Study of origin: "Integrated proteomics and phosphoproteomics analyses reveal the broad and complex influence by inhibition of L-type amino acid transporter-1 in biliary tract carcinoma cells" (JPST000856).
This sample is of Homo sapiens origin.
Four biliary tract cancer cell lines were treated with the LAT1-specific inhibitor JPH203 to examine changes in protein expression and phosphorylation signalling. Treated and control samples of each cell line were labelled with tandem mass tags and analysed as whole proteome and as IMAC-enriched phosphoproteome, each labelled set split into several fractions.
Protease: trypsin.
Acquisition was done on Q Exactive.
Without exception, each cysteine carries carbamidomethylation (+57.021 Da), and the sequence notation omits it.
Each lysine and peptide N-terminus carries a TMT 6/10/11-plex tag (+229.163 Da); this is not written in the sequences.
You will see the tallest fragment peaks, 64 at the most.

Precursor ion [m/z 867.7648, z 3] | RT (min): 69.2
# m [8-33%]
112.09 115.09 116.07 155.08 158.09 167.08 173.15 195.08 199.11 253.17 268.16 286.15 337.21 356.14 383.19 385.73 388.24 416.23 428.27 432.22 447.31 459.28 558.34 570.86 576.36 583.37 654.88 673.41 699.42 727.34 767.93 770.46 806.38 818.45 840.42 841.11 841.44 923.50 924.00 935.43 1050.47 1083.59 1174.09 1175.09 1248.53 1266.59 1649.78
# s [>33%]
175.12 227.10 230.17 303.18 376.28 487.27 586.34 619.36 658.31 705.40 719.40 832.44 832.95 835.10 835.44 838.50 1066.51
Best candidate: GEAVLRPGLDAEPELS(ph)PEEQR 0.99
Mods: phosphorylation on S16
Theoretical neutral mass: 2600.2686 Da
Mass error: +1.5 ppm
Explained intensity: 71%
Backbone bonds with an ion: 14 of 20
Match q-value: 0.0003
Organism: Homo sapiens
Assignments:
175.12	y1
303.18	y2
432.22	y3
658.31	y5
416.23	b2
487.27	b3
586.34	b4
699.42	b5
428.27	b6²⁺
619.36	b10²⁺
654.88	b11²⁺
719.40	b12²⁺
767.93	b13²⁺
832.44	b14²⁺
158.09	y1-NH3
286.15	y2-NH3
727.34	y6-H3PO4
840.42	y7-H3PO4
1066.51	y9-H3PO4
1266.59	y11-H3PO4
838.50	b6-NH3
923.50	b16-H3PO4²⁺
388.24	a2
459.28	a3
558.34	a4
835.10	parent-H3PO4³⁺
155.08	int PG
199.11	int EP-CO
227.10	int EP
268.16	int PGL
356.14	int EPE
383.19	int PGLD
112.09	Imm-R-NH3
230.17	tag ion
832.95	b14²⁺ M+1
835.44	parent-H3PO4³⁺ M+1
924.00	b16-H3PO4²⁺ M+1